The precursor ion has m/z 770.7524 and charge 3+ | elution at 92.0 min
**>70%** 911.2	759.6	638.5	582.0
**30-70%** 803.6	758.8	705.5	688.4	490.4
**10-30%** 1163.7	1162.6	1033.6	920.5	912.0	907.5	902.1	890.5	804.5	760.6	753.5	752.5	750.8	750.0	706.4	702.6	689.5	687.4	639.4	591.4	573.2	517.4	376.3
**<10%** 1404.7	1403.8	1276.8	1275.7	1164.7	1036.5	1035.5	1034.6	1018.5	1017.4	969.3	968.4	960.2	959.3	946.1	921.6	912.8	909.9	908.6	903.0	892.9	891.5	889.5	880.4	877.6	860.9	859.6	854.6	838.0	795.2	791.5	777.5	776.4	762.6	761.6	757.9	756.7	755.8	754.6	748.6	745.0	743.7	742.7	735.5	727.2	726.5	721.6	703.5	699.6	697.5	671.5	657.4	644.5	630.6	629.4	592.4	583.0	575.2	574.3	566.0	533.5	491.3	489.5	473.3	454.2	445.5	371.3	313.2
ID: [TMT6plex]-VLSDFELELQMANTNK[TMT6plex] (firm)
Precursor mass error: +0.5 ppm; Matched intensity: 62%; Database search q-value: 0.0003; Measured neutral mass: 2309.235 Da
Assignments: 376.3: y1; 454.2: y6++; 473.3: y2-NH3; 490.4: y2; 491.3: y2 iso1; 517.4: b7++; 582.0: b8++; 591.4: y3; 592.4: y3 iso1; 638.5: b9++; 644.5: b4; 688.4: y4-NH3; 689.5: y4-NH3 iso1; 702.6: b10++; 705.5: y4; 706.4: y4 iso1; 758.8: b11-H2O++; 776.4: y5; 777.5: y5 iso1; 791.5: b5; 803.6: b12++; 860.9: b13++; 889.5: y6-H2O; 890.5: y6-NH3; 902.1: b14-H2O++; 907.5: y6; 908.6: y6 iso1; 911.2: b14++; 920.5: b6; 921.6: b6 iso1; 1018.5: y7-NH3; 1033.6: b7; 1034.6: b7 iso1; 1162.6: b8; 1163.7: b8 iso1; 1275.7: b9; 1276.8: b9 iso1; 1403.8: b10; 1404.7: b10 iso1

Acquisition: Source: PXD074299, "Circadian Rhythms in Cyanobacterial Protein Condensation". Sample species: Synechococcus elongatus PCC 7942 = FACHB-805. Cleaved with trypsin. Data were collected with CID fragmentation on Orbitrap Fusion Lumos. Low-resolution MS/MS; allow 0.5 m/z on fragment masses.